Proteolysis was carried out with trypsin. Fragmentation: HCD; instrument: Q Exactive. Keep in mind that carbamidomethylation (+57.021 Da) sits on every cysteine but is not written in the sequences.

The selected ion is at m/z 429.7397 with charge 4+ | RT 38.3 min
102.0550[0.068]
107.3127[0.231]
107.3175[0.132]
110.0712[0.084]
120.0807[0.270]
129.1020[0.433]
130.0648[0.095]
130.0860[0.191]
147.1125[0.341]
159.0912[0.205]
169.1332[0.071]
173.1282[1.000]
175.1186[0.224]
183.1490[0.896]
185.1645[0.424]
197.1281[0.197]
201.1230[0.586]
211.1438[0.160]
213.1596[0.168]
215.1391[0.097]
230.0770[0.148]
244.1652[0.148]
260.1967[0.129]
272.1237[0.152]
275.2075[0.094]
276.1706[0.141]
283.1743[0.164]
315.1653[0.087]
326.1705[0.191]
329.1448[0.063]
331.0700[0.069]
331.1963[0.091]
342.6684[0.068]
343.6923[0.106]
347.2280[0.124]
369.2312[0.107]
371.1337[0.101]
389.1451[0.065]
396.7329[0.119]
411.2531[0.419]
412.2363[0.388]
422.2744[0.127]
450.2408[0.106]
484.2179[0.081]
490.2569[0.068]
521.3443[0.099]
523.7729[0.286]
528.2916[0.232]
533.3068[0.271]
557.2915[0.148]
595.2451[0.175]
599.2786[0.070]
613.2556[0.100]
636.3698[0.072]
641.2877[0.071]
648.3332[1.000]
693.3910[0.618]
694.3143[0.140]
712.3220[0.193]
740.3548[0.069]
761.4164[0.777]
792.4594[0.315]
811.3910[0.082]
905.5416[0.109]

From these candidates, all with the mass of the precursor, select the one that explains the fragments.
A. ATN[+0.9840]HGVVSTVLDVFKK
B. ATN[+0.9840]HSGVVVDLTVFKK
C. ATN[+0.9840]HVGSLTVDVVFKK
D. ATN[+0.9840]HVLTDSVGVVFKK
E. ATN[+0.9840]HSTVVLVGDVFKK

E

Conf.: high, 90%
Labelled peaks:
110.0712 imm. H
120.0807 imm. F
129.1020 y_1-H2O
130.0860 y_1-NH3
147.1125 y_1
272.1237 VGD internal
275.2075 y_2
396.7329 y_7++
422.2744 y_3
521.3443 y_4
595.2451 b_6-H2O
613.2556 b_6
636.3698 y_5
693.3910 y_6
694.3143 b_7-H2O
712.3220 b_7
792.4594 y_7
811.3910 b_8
905.5416 y_8